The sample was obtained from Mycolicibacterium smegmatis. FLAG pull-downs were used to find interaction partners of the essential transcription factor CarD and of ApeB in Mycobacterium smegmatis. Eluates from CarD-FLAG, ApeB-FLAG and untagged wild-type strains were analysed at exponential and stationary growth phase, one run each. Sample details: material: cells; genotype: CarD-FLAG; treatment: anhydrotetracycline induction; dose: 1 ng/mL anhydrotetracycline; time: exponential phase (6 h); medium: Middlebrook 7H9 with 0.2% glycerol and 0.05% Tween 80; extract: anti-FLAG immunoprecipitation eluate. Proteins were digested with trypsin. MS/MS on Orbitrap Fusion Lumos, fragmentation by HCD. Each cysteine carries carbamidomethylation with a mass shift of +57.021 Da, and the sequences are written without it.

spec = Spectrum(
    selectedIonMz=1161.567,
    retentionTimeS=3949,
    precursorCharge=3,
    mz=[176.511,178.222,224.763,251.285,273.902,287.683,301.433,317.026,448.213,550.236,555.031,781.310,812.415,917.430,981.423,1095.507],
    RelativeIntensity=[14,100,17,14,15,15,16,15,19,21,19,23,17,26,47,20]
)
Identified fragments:
448.213 → y4
781.310 → y7
812.415 → b9
917.430 → y9-CH4SO
981.423 → y9
Proposed sequence: AAIDAGDVVVADKTGVIEEVSADYITVM[Oxidation]ADDGTR
How sure: 0.60
Competing matches: another sequence or form, 0.40
Precursor neutral mass: 3481.679 Da